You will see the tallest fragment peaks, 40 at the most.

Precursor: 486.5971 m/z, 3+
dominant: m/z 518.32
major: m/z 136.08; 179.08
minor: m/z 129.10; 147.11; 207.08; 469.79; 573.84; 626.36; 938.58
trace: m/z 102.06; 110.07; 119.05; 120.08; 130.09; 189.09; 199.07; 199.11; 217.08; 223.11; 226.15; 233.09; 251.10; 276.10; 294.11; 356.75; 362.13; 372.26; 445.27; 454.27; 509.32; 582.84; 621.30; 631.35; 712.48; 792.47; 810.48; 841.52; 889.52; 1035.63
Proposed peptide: (carb)-YSEPPEARIPKK, 99%
Modified residues: carbamylation on the N-terminus | Elemental formula: C65H104N18O20 | Theoretical neutral mass: 1456.7674 Da | Share of listed intensity explained: 84% | Bond coverage: 8 of 11 | Protein match: Smad nuclear-interacting protein 1 (SNIP1, Q8TAD8) | Taxon: Homo sapiens
Interpreted peaks: 147.11 is y1 | 372.26 is y3 | 712.48 is y6 | 356.75 is y6^2 | 841.52 is y7 | 938.58 is y8 | 469.79 is y8^2 | 1035.63 is y9 | 518.32 is y9^2 | 582.84 is y10^2 | 626.36 is y11^2 | 207.08 is b1 | 294.11 is b2 | 129.10 is y1-H2O | 130.09 is y1-NH3 | 509.32 is y9-H2O^2 | 573.84 is y10-H2O^2 | 276.10 is b2-H2O | 179.08 is a1 | 189.09 is int. SE-CO | 199.07 is int. SE-H2O | 217.08 is int. SE | 226.15 is int. PK | 102.06 is immonium E | 136.08 is immonium Y

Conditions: Material from Homo sapiens was analysed. Sample details: strain: U2OS; treatment: hydroxyurea; time: 2 h; extract: His10-SUMO-2 conjugate purification (denaturing). Enzymatic digestion was performed using trypsin. Which fragmentation method? HCD.